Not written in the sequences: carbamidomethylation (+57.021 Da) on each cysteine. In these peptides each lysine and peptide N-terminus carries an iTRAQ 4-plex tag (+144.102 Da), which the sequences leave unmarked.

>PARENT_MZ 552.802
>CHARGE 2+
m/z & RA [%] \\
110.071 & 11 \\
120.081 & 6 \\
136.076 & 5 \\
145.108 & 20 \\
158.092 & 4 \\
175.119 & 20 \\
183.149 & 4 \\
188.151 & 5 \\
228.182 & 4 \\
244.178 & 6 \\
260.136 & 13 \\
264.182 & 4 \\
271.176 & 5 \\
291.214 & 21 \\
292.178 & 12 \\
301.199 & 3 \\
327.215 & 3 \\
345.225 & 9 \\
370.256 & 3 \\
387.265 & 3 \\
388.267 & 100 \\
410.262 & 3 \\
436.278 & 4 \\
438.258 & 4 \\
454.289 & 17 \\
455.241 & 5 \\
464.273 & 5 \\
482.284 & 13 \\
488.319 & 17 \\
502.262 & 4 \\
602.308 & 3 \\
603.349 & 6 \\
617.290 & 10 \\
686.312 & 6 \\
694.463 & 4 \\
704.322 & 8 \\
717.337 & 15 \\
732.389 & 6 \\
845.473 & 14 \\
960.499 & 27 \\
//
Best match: DLEDSLLR (secure, 99%)
Modified residues: only the fixed ones; Molecular formula: C44[13C]3H81N12[15N]O17; Matched intensity: 33%; Cleavages seen: 6 of 7; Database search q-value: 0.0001; From protein: Dynein, axonemal, heavy chain 10 (Dnah10, D3YYQ8); Protein positions: 3711-3718; Species: Mus musculus; Precursor neutral mass: 1103.589 Da
Peak annotations: 175.12: y1, 488.32: y4, 603.35: y5, 732.39: y6, 845.47: y7, 260.14: b1, 502.26: b3, 617.29: b4, 704.32: b5, 158.09: y1-17, 271.18: y2-17, 686.31: b5-18, 345.23: a2, 145.11: intact tag

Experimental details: Sample origin: Mus musculus. Conditions of this sample: material: sperm; itraq mix: Cmtm4 knockout and wild type. Enzyme used for proteolysis: trypsin. Instrument for these spectra: Q Exactive.